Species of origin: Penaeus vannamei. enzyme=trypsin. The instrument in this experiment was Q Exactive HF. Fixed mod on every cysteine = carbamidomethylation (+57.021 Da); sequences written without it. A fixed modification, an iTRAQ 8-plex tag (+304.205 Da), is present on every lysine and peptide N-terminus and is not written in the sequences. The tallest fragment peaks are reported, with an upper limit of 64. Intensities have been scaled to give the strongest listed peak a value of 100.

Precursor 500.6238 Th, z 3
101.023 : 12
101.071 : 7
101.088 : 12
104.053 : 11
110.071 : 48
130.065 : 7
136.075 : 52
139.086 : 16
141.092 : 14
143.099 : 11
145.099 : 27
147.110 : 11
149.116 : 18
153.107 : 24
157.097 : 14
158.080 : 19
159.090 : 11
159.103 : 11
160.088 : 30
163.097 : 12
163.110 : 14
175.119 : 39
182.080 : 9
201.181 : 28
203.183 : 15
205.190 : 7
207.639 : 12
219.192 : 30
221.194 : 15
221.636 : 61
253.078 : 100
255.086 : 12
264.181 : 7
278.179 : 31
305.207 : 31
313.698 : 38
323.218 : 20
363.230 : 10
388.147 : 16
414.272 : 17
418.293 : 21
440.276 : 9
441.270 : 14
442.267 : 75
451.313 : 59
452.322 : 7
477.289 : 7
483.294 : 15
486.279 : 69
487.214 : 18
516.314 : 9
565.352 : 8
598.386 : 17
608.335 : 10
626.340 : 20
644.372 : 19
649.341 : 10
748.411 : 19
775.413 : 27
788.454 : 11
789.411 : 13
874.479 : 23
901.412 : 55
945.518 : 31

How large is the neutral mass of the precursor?
1498.850 Da; that is (m/z − 1.00728) times 3.

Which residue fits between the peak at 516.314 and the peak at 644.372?
Measured gap 128.058 versus residue mass 128.059: a match to glutamine (Q).

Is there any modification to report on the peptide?
No reportable modification.

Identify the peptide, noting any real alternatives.
HIAVMQELVR
ID confidence: 0.99

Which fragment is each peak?
Q immonium at 101.071; M immonium at 104.053; H immonium at 110.071; y1 at 175.119; b1++ at 221.636; b2++ at 278.179; b3++ at 313.698; b4++ at 363.230; a1 at 414.272; b1 at 442.267; y4 at 516.314; y5 at 644.372; y6 at 775.413; y7 at 874.479; y8 at 945.518

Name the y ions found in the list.
y1, y4, y5, y6, y7 and y8.

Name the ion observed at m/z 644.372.
The ion at m/z 644.372 is y5, corresponding to the last 5 residues (QELVR), charge 1+.